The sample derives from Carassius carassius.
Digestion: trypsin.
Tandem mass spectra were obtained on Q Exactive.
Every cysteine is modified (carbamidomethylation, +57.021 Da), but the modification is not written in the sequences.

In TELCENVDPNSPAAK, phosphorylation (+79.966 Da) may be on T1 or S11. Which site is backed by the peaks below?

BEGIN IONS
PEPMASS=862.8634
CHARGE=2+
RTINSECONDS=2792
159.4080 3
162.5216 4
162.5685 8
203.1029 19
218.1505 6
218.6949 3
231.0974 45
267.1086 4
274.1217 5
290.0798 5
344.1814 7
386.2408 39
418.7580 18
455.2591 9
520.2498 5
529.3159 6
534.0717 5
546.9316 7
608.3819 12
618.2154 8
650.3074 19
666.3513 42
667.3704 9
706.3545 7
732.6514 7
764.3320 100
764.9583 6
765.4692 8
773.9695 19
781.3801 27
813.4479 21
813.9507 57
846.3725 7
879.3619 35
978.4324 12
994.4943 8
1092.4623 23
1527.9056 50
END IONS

Take b2 at 231.0974, y7 at 764.3320 and y8 at 879.3619: this evidence fits S11 and not T1. The modification sits at S11, so the peptide is TELCENVDPNS[Phospho]PAAK.

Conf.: confident
Assigned peaks:
m/z 203.10: a2
m/z 218.15: y2
m/z 231.10: b2
m/z 274.12: internal LC
m/z 290.08: internal CE
m/z 344.18: b3
m/z 386.24: y4
m/z 455.26: y5-H3PO4
m/z 666.35: y7-H3PO4
m/z 764.33: y7
m/z 781.38: y8-H3PO4
m/z 846.37: b7
m/z 879.36: y8
m/z 978.43: y9
m/z 994.49: y10-H3PO4
m/z 1092.46: y10